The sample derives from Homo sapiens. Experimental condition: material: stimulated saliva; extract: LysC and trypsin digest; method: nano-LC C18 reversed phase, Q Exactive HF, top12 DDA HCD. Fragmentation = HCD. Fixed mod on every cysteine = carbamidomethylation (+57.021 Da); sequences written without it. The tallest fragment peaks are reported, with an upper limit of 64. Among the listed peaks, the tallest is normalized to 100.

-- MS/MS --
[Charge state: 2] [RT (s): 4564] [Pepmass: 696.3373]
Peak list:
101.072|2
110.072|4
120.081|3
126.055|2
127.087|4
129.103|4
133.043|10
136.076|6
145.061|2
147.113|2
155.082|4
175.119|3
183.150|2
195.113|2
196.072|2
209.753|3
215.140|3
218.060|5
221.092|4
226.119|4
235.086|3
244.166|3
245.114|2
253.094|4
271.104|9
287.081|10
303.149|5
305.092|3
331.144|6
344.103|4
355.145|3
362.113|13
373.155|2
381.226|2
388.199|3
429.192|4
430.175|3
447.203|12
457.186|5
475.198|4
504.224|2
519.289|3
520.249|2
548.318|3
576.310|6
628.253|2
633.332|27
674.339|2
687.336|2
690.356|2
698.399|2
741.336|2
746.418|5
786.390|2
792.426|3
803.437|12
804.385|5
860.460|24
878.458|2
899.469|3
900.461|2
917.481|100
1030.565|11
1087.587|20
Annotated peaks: 519.289 -> y5 | 576.310 -> y6 | 633.332 -> y7 | 746.418 -> y8 | 803.437 -> y9 | 860.460 -> y10 | 917.481 -> y11 | 1030.565 -> y12 | 1087.587 -> y13 | 145.061 -> b2 | 305.092 -> b3 | 362.113 -> b4 | 475.198 -> b5 | 899.469 -> y11-H2O | 900.461 -> y11-NH3 | 287.081 -> b3-H2O | 344.103 -> b4-H2O | 457.186 -> b5-H2O | 628.253 -> b8-H2O | 741.336 -> b9-H2O | 447.203 -> a5 | 687.336 -> precursor-H2O^2 | 218.060 -> int. CG | 331.144 -> int. CGI | 133.043 -> imm C(cam)
Proposed sequence: GSCGIGGGIGGGSSRI
Conf.: 0.99
Elemental formula: C54H94N20O21S
Theoretical neutral mass: 1390.6623 Da
Error: -1.6 ppm
Explained intensity: 70%